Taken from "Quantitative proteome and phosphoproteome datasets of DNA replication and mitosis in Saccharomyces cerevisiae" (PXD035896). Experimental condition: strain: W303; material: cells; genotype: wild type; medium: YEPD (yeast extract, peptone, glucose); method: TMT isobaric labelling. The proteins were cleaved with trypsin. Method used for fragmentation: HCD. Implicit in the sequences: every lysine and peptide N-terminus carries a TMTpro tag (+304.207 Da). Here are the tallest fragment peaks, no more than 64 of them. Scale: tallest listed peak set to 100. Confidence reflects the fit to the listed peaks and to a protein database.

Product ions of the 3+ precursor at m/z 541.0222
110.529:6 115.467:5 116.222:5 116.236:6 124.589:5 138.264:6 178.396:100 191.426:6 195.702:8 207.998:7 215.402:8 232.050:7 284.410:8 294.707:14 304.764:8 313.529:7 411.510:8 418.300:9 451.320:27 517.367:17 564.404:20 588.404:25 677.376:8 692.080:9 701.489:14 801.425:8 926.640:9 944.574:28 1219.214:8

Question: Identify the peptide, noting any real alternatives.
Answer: IVALENILK
Estimated confidence: very high, 99%

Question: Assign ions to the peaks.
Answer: b1 = 418.300 | y1 = 451.320 | b2 = 517.367 | y2 = 564.404 | b3 = 588.404 | b4 = 701.489 | b6 = 944.574

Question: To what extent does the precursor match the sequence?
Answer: The computed m/z is 541.0230; the error is therefore -1.4 ppm.